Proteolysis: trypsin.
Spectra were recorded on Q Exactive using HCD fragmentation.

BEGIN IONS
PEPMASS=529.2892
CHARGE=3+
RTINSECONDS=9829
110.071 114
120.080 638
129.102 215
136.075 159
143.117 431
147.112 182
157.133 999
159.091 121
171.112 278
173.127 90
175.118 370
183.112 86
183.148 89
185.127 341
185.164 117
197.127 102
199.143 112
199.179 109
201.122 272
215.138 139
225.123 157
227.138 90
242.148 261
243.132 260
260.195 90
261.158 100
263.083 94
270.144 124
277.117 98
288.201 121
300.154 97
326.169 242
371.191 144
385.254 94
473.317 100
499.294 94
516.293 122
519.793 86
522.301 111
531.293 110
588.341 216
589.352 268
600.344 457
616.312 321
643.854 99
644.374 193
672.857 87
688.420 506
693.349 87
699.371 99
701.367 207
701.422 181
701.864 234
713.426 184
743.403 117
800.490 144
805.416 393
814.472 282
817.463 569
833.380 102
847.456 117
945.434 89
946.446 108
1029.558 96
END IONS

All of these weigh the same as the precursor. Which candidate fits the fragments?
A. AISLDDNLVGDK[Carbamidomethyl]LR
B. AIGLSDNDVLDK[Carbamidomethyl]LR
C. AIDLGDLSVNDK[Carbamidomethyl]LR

Best fit: B

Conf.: 0.90
Marked peaks: 175.118 = y1, 288.201 = y2, 473.317 = y3, 588.341 = y4, 701.422 = y5, 800.490 = y6, 1029.558 = y8, 616.312 = y10²⁺, 672.857 = y11²⁺, 701.367 = y12²⁺, 185.127 = b2, 242.148 = b3, 157.133 = a2, 701.864 = y12²⁺ M+1